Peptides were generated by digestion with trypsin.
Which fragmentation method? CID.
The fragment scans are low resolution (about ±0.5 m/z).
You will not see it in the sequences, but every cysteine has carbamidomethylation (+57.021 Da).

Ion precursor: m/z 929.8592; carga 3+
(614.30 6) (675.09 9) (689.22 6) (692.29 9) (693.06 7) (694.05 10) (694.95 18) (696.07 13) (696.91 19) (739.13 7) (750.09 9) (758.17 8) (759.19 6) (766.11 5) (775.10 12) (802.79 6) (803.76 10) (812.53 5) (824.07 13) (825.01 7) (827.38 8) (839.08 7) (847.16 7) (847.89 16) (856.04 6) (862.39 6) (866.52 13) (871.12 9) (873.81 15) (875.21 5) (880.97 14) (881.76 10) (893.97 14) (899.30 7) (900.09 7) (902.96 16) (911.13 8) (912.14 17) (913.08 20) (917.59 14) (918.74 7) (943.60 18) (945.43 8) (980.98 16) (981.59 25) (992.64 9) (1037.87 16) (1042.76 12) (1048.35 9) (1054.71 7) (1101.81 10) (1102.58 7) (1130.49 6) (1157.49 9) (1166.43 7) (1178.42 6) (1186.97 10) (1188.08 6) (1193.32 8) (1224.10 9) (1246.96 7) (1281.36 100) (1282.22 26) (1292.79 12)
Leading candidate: LLDDEQLAELVAAHGAVVPLVGLLFGK
Posterior probability: 99%
Molecular formula: C129H211N31O37
Theoretical neutral mass: 2786.5582 Da
Intensity explained: 36%
Backbone bonds with an ion: 11 of 26
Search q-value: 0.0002
Observed mass: 2786.556 Da
Order taken from the database: A8-E9, L10-V11, A12-A16, P19-K27
Peak assignments:
  692.29 y21+++
  775.10 y16++
  824.07 b16++
  827.38 b7
  873.81 b17++
  880.97 y18++
  943.60 y9
  980.98 y20++
  1037.87 y21++
  1042.76 y10
  1101.81 y22++
  1166.43 y23++
  1224.10 y24++
  1281.36 y25++
  1292.79 b25++ or b12-H2O